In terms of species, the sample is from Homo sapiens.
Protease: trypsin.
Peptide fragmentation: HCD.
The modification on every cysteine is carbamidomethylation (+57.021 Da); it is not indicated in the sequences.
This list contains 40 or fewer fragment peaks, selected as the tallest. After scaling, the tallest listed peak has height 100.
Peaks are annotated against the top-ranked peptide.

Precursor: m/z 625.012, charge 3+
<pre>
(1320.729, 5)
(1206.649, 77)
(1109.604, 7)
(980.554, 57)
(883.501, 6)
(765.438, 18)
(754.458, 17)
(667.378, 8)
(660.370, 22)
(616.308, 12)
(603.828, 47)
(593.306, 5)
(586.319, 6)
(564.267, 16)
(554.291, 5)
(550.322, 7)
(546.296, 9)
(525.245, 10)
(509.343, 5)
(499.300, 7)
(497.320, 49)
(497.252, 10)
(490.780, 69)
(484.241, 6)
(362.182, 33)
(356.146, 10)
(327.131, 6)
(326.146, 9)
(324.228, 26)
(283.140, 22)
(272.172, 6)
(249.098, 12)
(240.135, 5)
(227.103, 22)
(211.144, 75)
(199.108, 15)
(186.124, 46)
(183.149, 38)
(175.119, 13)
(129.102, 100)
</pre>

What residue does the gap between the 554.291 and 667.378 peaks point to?
Between the peaks lies a gap of 113.087, matching leucine or isoleucine (L/I), for which the residue mass is 113.084.

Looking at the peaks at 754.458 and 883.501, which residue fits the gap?
Between the peaks lies a gap of 129.043, matching glutamate (E), for which the residue mass is 129.043.

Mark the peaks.
y1 +R: 175.119
y2 +P: 272.172
y4 +PK: 497.320
y6 +EK: 754.458
y7 +E: 883.501
y8 +P: 980.554
y8^2+: 490.780
y9 +E: 1109.604
y10 +P: 1206.649
y10^2+: 603.828
y11^2+ +L: 660.370
y13^2+ +PL: 765.438
b5: 554.291
b6 +L: 667.378
y9-H2O^2+: 546.296
b3-H2O: 326.146
b3-NH3: 327.131
internal PL-CO: 183.149
internal GK: 186.124
internal PE-CO: 199.108
internal PL: 211.144
internal PE: 227.103
internal PLL: 324.228
internal EPE: 356.146
internal PEEK: 484.241
internal PLLPE: 550.322

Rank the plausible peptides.
[Carbamyl]-DGKPLLPEPEEKPKPR
How sure: 99%

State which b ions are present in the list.
b5 and b6.

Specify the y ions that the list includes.
y1, y2, y4, y6, y7, y8, y9, y10, y11 and y13.

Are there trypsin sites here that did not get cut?
There are none.